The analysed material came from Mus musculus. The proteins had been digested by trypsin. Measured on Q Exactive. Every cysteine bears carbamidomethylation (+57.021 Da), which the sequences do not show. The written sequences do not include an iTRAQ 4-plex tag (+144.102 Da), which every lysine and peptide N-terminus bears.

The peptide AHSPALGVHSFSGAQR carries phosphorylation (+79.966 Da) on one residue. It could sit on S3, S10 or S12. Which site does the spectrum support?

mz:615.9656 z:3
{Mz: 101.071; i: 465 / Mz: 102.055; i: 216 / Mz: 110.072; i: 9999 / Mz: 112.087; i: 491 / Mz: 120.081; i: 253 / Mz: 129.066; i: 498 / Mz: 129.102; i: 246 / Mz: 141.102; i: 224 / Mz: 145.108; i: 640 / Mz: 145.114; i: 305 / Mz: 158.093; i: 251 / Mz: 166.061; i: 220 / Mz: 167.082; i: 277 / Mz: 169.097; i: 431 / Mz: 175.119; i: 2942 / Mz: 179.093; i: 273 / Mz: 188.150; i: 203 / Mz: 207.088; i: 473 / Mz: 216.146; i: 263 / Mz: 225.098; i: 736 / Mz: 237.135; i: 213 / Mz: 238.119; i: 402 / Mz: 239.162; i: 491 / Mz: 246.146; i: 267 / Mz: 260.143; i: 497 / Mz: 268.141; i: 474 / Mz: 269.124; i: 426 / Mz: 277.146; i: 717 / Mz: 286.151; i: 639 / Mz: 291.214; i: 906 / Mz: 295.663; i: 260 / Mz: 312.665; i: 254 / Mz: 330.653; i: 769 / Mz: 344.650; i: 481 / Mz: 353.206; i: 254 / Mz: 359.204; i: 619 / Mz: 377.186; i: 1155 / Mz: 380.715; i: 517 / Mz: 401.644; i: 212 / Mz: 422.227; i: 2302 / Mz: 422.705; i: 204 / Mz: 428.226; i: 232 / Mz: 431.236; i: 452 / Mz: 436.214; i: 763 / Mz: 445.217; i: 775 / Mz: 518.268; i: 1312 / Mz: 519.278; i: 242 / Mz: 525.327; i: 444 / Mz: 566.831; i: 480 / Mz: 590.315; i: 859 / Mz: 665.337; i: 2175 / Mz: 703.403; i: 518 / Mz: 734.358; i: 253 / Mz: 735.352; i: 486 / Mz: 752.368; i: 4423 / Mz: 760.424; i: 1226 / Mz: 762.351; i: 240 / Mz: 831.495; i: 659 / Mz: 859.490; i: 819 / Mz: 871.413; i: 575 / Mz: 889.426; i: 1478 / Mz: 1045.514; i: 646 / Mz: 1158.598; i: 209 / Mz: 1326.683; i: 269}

S3 accounts for y8^2 at 445.217, y7 at 752.368 and y8 at 889.426, which S10 cannot do. Fits S3, not S12: y6 at 665.337, y7 at 752.368 and y8 at 889.426. The modification is on S3: AHS[Phospho]PALGVHSFSGAQR.

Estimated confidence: confident, 99%
Identified fragments: Imm-Q = 101.07; Imm-H = 110.07; Imm-R-17 = 112.09; Imm-F = 120.08; internal-GA = 129.07; internal-PA-28 = 141.10; tag ion = 145.11; y1-17 = 158.09; internal-PA = 169.10; y1 = 175.12; a1 = 188.15; internal-HS-18 = 207.09; b1 = 216.15; internal-HS = 225.10; internal-VH = 237.14; b4-98^2 = 260.14; y2-17 = 286.15; b5-98^2 = 295.66; b5^2 = 344.65; b2 = 353.21; b7-98^2 = 380.72; b3-98 = 422.23; y4 = 431.24; y8-18^2 = 436.21; y8^2 = 445.22; y5 = 518.27; b4-98 = 519.28; b5-98 = 590.32; y6 = 665.34; b6-98 = 703.40; y7-18 = 734.36; y7 = 752.37; b7-98 = 760.42; b8-98 = 859.49; y8-18 = 871.41; y8 = 889.43; y10 = 1045.51; y11 = 1158.60; y13 = 1326.68